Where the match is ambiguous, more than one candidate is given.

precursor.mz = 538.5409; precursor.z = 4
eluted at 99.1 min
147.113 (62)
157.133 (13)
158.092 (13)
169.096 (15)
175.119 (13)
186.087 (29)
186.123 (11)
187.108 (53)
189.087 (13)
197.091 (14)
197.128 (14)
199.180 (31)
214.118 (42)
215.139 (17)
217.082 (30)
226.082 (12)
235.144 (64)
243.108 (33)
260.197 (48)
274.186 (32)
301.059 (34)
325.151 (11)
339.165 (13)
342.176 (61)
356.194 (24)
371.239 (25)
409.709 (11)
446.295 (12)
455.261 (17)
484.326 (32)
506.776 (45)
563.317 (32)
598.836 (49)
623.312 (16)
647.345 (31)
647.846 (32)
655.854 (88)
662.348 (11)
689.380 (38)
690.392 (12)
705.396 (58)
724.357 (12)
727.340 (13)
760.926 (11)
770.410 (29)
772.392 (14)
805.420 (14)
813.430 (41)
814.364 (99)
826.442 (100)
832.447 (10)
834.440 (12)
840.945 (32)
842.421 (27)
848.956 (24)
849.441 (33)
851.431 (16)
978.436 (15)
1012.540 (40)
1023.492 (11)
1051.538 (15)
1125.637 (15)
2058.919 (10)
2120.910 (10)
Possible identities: {"VNQLASEVNALK(cm)HENSVLK": "more likely than not, 75%"}
Measured neutral mass: 2150.134 Da
Marked peaks: y7 at 826.44 | y11²⁺ at 655.85 | y1 at 147.11 | b3 at 342.18 | y12²⁺ at 705.40 | internal SV at 187.11 | y10²⁺ at 598.84 | y2 at 260.20 | y8²⁺ at 506.78 | b2 at 214.12 | y14²⁺ at 813.43 | y8 at 1012.54 | y6 at 689.38 | internal NQ at 243.11 | y11-NH3²⁺ M+1 at 647.85 | y9²⁺ at 563.32 | y11-NH3²⁺ at 647.35 | internal SE at 217.08 | internal NA at 186.09 | internal NQL at 356.19 | y15²⁺ at 848.96 | y4-NH3²⁺ at 215.14 | b4 at 455.26 | internal SV-H2O at 169.10 | y9 at 1125.64 | b2-NH3 at 197.09 | internal SE-CO at 189.09 | internal NA-CO at 158.09 | y4 at 446.30 | b7-H2O at 724.36 | b3-NH3 at 325.15 | a2 at 186.12

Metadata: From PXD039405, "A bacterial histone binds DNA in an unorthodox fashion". Conditions of this sample: organism: Bdellovibrio bacteriovorus; material: cells; extract: whole cell extract; method: Q Exactive, HCD, 120 min gradient. The proteins underwent trypsin digestion. Method used for fragmentation: HCD.